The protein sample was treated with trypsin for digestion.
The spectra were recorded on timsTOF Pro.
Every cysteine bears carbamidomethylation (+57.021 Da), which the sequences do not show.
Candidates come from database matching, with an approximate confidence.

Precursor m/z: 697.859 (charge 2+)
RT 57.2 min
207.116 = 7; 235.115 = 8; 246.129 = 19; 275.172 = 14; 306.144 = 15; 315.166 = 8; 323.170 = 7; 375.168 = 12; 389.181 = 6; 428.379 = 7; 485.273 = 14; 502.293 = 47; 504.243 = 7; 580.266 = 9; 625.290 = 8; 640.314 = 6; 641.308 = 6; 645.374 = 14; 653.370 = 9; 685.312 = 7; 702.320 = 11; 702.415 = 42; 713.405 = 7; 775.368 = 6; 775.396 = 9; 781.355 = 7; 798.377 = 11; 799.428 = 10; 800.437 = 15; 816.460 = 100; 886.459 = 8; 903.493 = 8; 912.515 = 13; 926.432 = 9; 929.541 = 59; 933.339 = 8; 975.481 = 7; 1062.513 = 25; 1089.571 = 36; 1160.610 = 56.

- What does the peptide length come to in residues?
  The peptide is 12 residues long.

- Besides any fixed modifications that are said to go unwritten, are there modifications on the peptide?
  The answer is no.

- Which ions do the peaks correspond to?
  {"275.17": "y2 +QK", "502.29": "y4 +NL", "702.42": "y6 +SL", "816.46": "y7 +N", "929.54": "y8 +I", "1089.57": "y9 +C", "1160.61": "y10 +A", "306.14": "b3 +SFA", "485.27": "y4-NH3", "799.43": "y7-NH3", "912.52": "y8-NH3", "207.12": "a2", "315.17": "internal-INS"}

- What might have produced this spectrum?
  SFACINSLNLQK
Confidence: very high